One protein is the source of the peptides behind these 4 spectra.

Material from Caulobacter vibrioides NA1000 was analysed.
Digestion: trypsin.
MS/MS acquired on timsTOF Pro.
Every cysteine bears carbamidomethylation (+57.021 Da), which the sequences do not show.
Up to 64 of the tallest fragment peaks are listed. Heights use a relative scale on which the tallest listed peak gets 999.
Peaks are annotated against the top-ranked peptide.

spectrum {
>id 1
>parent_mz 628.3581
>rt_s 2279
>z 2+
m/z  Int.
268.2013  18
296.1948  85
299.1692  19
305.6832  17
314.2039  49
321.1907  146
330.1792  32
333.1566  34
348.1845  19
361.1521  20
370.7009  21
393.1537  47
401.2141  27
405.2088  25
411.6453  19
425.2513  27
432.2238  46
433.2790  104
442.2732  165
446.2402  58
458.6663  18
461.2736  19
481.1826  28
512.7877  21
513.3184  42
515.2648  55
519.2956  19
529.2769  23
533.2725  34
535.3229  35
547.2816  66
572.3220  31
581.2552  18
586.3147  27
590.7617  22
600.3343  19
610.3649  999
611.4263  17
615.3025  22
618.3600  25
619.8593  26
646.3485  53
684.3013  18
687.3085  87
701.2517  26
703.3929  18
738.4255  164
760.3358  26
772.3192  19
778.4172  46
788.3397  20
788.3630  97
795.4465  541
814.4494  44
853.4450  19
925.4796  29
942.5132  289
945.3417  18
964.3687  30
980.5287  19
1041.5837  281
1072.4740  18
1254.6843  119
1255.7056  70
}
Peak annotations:
ion	m/z
y4	442.2732
y5	513.3184
y6	610.3649
y6^2	305.6832
y7	738.4255
y8	795.4465
y9	942.5132
y10	1041.5837
b3	314.2039
b4	461.2736
b6	646.3485
b8	814.4494
y4-NH3	425.2513
y8-NH3	778.4172
y9-NH3	925.4796
y10-NH3^2	512.7877
b3-H2O	296.1948
a4	433.2790
a6	618.3600
prec-NH3^2	619.8593
prec	1255.7056
FGQ internal	333.1566
TVFG internal	405.2088
VFGQ internal	432.2238
Candidate: LTVFGQPAPGLR (0.99)

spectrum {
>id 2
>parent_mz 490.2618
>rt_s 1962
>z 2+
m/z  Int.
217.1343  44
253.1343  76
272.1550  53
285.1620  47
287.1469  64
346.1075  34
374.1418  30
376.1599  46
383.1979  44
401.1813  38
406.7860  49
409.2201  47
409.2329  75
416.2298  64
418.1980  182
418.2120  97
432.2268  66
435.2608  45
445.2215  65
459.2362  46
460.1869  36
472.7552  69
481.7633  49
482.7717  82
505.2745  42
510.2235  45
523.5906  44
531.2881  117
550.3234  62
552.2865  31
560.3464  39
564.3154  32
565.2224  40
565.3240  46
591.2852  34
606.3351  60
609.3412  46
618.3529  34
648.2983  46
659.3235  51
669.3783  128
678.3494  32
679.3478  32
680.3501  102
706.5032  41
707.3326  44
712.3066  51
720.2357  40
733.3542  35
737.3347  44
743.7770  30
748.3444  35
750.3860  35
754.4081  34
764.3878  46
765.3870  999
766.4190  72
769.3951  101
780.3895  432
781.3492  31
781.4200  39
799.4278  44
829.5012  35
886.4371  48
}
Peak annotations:
ion	m/z
y3	418.1980
y4	531.2881
y5	678.3494
y6	765.3870
y6^2	383.1979
y3-NH3	401.1813
Candidate: TLSFLNER (0.95)

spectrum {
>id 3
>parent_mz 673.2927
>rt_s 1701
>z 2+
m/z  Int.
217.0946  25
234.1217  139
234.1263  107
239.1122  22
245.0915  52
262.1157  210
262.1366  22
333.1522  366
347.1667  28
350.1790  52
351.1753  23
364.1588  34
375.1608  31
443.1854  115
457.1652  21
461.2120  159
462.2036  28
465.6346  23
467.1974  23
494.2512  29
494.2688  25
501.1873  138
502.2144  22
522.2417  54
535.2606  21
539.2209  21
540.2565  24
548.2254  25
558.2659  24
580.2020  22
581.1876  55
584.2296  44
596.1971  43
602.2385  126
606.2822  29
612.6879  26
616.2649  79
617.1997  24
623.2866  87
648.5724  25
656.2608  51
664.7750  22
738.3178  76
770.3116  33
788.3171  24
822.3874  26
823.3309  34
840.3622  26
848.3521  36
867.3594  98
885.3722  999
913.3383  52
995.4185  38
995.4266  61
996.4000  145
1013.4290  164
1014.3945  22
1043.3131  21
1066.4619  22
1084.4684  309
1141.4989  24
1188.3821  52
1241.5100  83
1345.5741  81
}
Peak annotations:
ion	m/z
y4	501.1873
y5	602.2385
y6	788.3171
y7	885.3722
y7^2	443.1854
y8	1013.4290
y9	1084.4684
y10^2	616.2649
b2	262.1157
b3	333.1522
b4	461.2120
b5	558.2659
y5-H2O	584.2296
y6-H2O	770.3116
y7-H2O	867.3594
y8-H2O	995.4185
y8-NH3	996.4000
b2-NH3	245.0915
b5-H2O	540.2565
b9-NH3	1066.4619
a2	234.1217
prec-NH3^2	664.7750
prec	1345.5741
TH internal	239.1122
FAQ internal	347.1667
PWTH internal	522.2417
PWTHT internal	623.2866
PWTHTD internal	738.3178
Candidate: NFAQPWTHTDE (0.99)

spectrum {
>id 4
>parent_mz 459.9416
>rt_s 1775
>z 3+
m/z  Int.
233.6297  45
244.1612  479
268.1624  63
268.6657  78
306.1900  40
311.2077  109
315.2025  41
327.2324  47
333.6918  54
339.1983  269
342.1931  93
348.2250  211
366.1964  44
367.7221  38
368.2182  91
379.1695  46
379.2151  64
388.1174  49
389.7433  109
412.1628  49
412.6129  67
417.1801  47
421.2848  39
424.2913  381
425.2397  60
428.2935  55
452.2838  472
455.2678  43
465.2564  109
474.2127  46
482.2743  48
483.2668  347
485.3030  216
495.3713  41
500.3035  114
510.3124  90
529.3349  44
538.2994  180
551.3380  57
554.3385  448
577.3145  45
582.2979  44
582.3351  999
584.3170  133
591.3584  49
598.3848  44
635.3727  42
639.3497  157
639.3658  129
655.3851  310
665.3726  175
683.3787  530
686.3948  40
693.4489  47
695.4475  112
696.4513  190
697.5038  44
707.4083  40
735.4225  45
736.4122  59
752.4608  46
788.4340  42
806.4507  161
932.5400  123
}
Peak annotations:
ion	m/z
y2	244.1612
y4	428.2935
y5	485.3030
y6	598.3848
y7	695.4475
y7^2	348.2250
b5	483.2668
b6	582.3351
b7	683.3787
b7^2	342.1931
y8-H2O^2	389.7433
b5-H2O	465.2564
b7-H2O	665.3726
b10-H2O	932.5400
a5	455.2678
a6	554.3385
a7	655.3851
PLG internal	268.1624
PLGA internal	339.1983
PLGAI internal	452.2838
Candidate: GARPTVTPLGAIPK (0.99)

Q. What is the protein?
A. TonB-dependent receptor (CCNA_03023, A0A0H3CAJ6).

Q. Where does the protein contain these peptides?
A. GARPTVTPLGAIPK (263-276), NFAQPWTHTDE (283-293), TLSFLNER (436-443), LTVFGQPAPGLR (577-588).

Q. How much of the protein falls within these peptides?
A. 6%, that is 45 of 721 residues.